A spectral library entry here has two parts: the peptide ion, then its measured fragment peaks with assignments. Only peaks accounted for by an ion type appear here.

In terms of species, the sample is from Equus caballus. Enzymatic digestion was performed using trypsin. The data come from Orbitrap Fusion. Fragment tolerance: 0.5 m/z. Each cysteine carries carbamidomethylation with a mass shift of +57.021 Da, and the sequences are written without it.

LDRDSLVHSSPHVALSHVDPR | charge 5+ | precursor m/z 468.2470
272.19 | 999 y2
500.28 | 100 b4
623.37 | 121 y5
673.02 | 183 b12^2
Probability correct: 99%